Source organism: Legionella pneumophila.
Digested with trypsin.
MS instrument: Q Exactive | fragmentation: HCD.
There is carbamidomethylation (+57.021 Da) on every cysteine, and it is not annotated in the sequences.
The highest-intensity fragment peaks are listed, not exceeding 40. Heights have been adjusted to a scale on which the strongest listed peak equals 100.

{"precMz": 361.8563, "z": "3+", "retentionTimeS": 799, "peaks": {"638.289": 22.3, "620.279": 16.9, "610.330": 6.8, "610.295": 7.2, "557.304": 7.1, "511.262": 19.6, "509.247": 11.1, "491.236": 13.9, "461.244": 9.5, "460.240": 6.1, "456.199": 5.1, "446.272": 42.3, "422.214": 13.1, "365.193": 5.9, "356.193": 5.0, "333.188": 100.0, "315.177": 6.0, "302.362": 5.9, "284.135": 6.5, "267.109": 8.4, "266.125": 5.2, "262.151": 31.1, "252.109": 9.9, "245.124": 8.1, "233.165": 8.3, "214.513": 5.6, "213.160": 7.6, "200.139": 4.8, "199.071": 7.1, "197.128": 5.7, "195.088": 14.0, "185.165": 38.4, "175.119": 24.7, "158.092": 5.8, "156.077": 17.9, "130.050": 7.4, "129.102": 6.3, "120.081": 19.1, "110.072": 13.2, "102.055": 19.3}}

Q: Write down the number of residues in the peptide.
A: 11 residues in total.

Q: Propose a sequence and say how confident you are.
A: GHGLGSELASR (confident)

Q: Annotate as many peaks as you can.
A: 102.055: E immonium, 110.072: H immonium, 158.092: y1-NH3, 175.119: y1, 195.088: b2, 245.124: y2-NH3, 252.109: b3, 262.151: y2, 315.177: y3-H2O, 333.188: y3, 365.193: b4, 422.214: b5, 446.272: y4, 491.236: b6-H2O, 509.247: b6, 557.304: y5-H2O, 610.295: a7, 620.279: b7-H2O, 638.289: b7

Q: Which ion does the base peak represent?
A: m/z 333.188 represents y3, namely the last 3 residues (ASR), charge 1+.

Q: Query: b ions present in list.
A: b2, b3, b4, b5, b6 and b7.